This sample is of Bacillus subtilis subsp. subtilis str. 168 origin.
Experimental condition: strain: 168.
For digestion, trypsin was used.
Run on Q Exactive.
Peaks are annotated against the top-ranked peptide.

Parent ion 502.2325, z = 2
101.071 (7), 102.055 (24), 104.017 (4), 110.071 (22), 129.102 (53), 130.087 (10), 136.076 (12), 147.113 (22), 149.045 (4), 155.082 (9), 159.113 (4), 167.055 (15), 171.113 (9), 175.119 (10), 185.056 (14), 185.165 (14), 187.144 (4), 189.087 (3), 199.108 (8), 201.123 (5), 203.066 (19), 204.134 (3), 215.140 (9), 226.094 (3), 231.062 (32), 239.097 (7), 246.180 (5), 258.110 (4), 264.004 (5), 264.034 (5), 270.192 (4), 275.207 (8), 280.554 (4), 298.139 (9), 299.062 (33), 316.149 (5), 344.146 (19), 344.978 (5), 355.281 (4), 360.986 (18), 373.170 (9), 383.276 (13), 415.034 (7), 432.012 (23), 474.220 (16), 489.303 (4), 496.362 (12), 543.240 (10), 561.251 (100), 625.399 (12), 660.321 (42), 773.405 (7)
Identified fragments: 147.113 (y1 +K), 373.170 (y3 +N(-nh3)E), 474.220 (y4 +T), 561.251 (y5 +S), 660.321 (y6 +V), 773.405 (y7 +L), 231.062 (b2 +DD), 344.146 (b3 +L), 129.102 (y1-H2O), 130.087 (y1-NH3), 543.240 (y5-H2O), 203.066 (a2), 316.149 (a3), 189.087 (ST internal), 102.055 (immonium E)
Assignment: DDLVSTN(-nh3)EK - likely, 70%
Precursor neutral mass: 1002.450 Da